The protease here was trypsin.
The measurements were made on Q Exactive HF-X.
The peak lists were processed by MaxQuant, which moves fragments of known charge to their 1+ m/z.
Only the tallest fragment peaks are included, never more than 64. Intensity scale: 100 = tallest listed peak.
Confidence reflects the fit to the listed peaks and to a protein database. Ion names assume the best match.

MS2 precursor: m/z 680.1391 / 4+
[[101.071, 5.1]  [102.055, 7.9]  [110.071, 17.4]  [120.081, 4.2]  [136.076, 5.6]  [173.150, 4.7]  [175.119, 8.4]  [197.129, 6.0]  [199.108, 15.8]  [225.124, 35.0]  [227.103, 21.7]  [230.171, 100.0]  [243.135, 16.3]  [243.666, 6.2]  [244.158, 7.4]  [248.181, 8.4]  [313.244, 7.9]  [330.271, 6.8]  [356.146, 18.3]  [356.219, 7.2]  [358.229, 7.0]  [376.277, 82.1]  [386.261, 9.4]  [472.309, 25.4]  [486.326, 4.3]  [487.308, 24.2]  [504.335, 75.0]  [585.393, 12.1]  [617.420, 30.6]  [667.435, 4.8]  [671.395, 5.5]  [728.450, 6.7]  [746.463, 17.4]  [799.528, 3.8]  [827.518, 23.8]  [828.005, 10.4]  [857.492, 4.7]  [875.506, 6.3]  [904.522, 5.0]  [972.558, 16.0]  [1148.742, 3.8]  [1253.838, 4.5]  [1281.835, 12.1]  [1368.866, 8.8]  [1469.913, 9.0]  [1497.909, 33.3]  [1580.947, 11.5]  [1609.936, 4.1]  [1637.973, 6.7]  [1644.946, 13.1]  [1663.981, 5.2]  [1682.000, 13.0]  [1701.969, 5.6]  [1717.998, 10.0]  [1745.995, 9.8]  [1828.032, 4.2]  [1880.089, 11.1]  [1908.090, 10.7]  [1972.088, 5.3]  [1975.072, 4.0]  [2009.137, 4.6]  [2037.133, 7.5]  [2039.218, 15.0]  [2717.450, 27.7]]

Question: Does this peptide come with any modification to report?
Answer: Yes, record acetylation on the N-terminus, a TMT 6/10/11-plex tag on K5, a TMT 6/10/11-plex tag on K7, oxidation on M10 and a TMT 6/10/11-plex tag on K17.

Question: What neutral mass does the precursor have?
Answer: 2716.527 Da, calculated as (m/z − 1.00728) × 4.

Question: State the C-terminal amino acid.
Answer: It is lysine (K).

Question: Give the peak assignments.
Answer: {"tag ion": 230.171, "y1": 376.277, "y2": 504.335, "b2-H2O": 225.124, "b9": 1497.909, "y3": 617.420, "int. NK[TMT6plex]": 472.309, "y2-NH3": 487.308, "b5": 827.518, "int. PE": 227.103, "int. PEE": 356.146, "y4": 746.463, "b2": 243.135, "y6": 972.558, "int. TP": 199.108, "b10": 1644.946, "b11-CH4SO": 1682.000, "b7": 1281.835, "int. LNK[TMT6plex]": 585.393, "b10-CH4SO": 1580.947, "b13-CH4SO": 1908.090, "a11": 1717.998, "b11": 1745.995, "a9": 1469.913, "b8": 1368.866, "a1": 102.055, "b14-CH4SO": 2037.133, "y2-NH3^2": 244.158, "b3": 356.219, "y4-H2O": 728.450, "y5": 875.506, "int. PK[TMT6plex]SE": 671.395, "b13": 1972.088, "imm(Q)": 101.071, "y5-H2O": 857.492, "a7": 1253.838, "y2-H2O": 486.326, "a5": 799.528}

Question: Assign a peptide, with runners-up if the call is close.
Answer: [Acetyl]-SLLNK[TMT6plex]PK[TMT6plex]SEM[Oxidation]TPEELQK[TMT6plex]
Reliability: 99%

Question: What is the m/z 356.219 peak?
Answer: m/z 356.219 is assigned as b3, that is, the first 3 residues (SLL), charge 1+.

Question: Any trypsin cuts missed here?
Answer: Yes: after K7 (1 in all).